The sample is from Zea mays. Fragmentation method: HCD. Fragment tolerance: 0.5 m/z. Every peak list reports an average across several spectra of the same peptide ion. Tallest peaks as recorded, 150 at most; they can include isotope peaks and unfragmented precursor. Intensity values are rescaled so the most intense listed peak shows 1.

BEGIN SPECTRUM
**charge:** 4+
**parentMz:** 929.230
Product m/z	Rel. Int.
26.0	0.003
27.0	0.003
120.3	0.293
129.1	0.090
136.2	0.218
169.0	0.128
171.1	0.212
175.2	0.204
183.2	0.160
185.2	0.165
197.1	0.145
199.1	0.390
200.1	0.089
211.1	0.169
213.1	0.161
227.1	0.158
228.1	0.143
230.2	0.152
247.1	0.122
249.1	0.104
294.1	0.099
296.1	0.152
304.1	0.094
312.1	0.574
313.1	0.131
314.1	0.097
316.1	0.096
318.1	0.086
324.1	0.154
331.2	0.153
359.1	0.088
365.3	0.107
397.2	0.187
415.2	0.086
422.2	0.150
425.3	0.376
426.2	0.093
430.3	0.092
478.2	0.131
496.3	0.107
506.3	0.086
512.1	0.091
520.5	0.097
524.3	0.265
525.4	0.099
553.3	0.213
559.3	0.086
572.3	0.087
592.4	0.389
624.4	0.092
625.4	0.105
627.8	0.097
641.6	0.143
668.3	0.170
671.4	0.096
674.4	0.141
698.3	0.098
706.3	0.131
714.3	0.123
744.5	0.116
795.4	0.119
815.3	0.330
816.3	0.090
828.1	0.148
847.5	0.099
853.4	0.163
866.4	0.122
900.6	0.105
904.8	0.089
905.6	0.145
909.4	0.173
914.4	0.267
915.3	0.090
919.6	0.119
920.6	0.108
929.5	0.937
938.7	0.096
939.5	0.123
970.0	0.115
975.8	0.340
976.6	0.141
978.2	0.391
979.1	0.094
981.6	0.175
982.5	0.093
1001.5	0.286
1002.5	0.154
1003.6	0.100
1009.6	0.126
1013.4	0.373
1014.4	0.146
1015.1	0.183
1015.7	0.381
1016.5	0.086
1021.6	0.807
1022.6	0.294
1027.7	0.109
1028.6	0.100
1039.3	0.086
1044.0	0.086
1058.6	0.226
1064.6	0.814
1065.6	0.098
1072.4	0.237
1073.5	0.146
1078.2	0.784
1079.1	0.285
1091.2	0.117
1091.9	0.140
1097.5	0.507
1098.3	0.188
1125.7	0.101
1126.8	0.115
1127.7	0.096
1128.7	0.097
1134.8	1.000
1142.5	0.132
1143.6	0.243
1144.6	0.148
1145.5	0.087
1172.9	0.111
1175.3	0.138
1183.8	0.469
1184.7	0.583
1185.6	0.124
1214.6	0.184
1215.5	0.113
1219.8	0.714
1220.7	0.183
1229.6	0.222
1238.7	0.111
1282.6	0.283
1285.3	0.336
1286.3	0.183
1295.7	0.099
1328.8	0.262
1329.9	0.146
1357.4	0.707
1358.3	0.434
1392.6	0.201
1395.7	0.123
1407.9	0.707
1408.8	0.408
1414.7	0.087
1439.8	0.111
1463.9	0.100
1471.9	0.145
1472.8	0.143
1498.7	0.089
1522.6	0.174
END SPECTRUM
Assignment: TPIIVFTQTGSMAVLLSHYRPSSTIFAFTNEER
Est. probability: 99%
PTMs: none | Bond coverage: 22 of 32
Peak identities: 1134.8 (y19 2+); 1064.6 (y28 3+); 1021.6 (y17 2+); 1078.2 (y18 2+); 1219.8 (y21 2+); 1357.4 (y24 2+); 1407.9 (y25 2+); 312.1 (b3); 1097.5 (y29 3+); 1183.8 (y20 2+); 978.2 (y16 2+); 199.1 (b2); 425.3 (b4); 1013.4 (y8); 1285.3 (y22 2+); 1001.5 (b9); 524.3 (b5); 1328.8 (y23 2+); 1058.6 (b10); 136.2 (Imm-Y); 171.1 (a2); 175.2 (y1); 1002.5 (b9 M+1); 1014.4 (y8 M+1); 1471.9 (y26 2+); 866.4 (y7); 795.4 (y6); 900.6 (b8); 525.4 (b5 M+1); 294.1 (b3-H2O); 671.4 (b6); 304.1 (y2); 426.2 (b4 M+1); 1498.7 (y13); 506.3 (b5-H2O); 415.2 (y3-H2O)